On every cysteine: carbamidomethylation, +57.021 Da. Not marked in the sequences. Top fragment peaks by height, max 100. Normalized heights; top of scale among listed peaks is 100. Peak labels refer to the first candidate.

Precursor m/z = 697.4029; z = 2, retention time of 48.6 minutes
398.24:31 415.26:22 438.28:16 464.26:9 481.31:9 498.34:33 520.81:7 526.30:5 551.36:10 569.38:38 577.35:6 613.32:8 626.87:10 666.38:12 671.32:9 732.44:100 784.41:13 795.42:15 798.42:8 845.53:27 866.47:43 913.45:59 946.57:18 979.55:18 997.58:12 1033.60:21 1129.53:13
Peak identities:
415.26  y4
438.28  b5
551.36  b6
666.38  b7
795.42  b8
866.47  b9
979.55  b10
Likeliest peptide: PGVIALDEAIPVTV, 90%
Molecular formula: C64H108N14O20 | Calculated monoisotopic mass: 1392.7864 Da | Mass error: +3.5 ppm | Backbone bonds with an ion: 6 of 13 | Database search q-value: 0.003 | From protein: Phosphoglycerate kinase 1, chloroplastic (PGK1, Q9LD57) | Protein's organism: Arabidopsis thaliana | Measured neutral mass: 1392.791 Da | Specificity: one end was not made by the enzyme

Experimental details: This sample is of Arabidopsis thaliana origin. The sample: strain: Col-0; time: 2.5 weeks growth; medium: soil, 16 hour photoperiod. The proteins were cleaved with trypsin. MS used: Q Exactive.